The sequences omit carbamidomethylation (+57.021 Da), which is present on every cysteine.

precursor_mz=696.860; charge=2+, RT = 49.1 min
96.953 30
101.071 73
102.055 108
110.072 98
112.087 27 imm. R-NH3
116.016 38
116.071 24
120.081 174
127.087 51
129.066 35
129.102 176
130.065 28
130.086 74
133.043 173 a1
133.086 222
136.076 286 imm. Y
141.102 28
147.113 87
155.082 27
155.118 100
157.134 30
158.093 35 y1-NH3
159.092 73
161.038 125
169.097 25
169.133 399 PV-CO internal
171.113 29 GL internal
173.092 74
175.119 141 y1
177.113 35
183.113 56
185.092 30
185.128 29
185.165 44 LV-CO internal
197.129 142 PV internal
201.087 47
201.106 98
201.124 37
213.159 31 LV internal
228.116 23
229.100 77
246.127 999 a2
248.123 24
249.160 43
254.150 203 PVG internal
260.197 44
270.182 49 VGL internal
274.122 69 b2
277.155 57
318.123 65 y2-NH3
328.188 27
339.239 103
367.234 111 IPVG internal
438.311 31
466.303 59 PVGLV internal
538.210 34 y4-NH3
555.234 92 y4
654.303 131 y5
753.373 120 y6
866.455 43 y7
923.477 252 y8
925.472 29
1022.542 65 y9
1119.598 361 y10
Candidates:
* CIPVGLVVGYCR: 0.99
PTMs: only the fixed ones; Monoisotopic mass: 1391.7054 Da; Bond coverage: 8 of 11

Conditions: Proteins were subjected to digestion with trypsin. MS2 fragmentation method: HCD.